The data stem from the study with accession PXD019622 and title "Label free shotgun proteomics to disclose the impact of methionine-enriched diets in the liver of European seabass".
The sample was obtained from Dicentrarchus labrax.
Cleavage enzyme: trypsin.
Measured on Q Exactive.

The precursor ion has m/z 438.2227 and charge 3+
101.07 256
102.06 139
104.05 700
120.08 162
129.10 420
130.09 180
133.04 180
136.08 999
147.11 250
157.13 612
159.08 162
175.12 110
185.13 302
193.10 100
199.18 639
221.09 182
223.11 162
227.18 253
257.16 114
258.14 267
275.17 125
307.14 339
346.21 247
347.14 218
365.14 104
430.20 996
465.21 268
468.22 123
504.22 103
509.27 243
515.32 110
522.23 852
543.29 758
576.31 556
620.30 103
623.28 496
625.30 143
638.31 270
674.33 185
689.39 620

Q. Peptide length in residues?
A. Residues: 13.

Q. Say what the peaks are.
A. 147.11 = y(1), 307.14 = y(2), 465.21 = y(4), 522.23 = y(5), 623.28 = y(6), 227.18 = b(2), 129.10 = y(1)-H2O, 130.09 = y(1)-NH3, 504.22 = y(5)-H2O, 199.18 = a(2), 258.14 = int(VTG), 365.14 = int(YGGS), 133.04 = imm C(cam), 136.08 = imm Y

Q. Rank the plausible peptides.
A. IIYGGSVTGGTC(+57.02)K
Assignment confidence: very high